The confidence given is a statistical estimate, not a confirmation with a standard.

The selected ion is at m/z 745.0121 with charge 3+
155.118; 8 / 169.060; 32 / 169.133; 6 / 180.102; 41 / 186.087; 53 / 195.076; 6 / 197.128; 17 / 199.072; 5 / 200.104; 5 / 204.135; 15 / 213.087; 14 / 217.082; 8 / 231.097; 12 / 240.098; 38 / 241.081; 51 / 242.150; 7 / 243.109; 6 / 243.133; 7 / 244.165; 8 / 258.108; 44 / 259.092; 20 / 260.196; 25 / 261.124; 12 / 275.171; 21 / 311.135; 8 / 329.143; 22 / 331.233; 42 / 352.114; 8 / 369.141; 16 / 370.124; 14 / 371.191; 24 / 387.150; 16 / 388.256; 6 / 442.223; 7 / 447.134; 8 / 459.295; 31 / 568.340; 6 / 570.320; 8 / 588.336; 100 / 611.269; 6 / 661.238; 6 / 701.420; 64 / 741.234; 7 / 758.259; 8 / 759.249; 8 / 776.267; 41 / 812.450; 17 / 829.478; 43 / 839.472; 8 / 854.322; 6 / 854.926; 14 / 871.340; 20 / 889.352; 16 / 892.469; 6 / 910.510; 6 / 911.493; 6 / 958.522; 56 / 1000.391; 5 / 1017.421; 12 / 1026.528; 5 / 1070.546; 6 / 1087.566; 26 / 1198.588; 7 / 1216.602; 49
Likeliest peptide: GQGSSEDDLQEEEQIEQAIK
Estimated probability: 0.90
Modifications: none
Chemical formula: C90H145N25O41
Theoretical neutral mass: 2232.0030 Da
Intensity explained: 79%
Cleavages seen: 14 of 19
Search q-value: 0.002
Protein's organism: Homo sapiens
Precursor neutral mass: 2232.014 Da
Ion assignments: {"588.336": "y5", "701.420": "y6", "958.522": "y8", "186.087": "b2", "241.081": "int. EE-H2O", "1216.602": "y10", "258.108": "int. QE", "829.478": "y7", "331.233": "y3", "776.267": "b8", "240.098": "int. QE-H2O", "169.060": "b2-NH3", "459.295": "y4", "1087.566": "y9", "260.196": "y2", "371.191": "int. LQE", "329.143": "int. EQA", "259.092": "int. EE", "871.340": "b9-H2O", "812.450": "y7-NH3", "387.150": "int. QEE", "889.352": "b9", "369.141": "int. QEE-H2O", "231.097": "int. EE-CO", "1017.421": "b10", "311.135": "int. EQA-H2O", "217.082": "int. SE", "758.259": "b8-H2O", "759.249": "b8-NH3", "570.320": "y5-H2O", "447.134": "int. SEDD", "1198.588": "y10-H2O", "242.150": "int. LQ", "243.133": "int. IE", "243.109": "b3", "1070.546": "y9-NH3", "661.238": "b7", "1000.391": "b10-NH3", "200.104": "int. QA", "199.072": "int. SE-H2O"}

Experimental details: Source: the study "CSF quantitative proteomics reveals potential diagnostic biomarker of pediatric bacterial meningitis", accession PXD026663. Species of origin: Homo sapiens. Experimental condition: material: cerebrospinal fluid. The sample was digested using trypsin. The mass spectrometer used for acquisition was Q Exactive. Note that fragments of known charge are reported as if singly charged.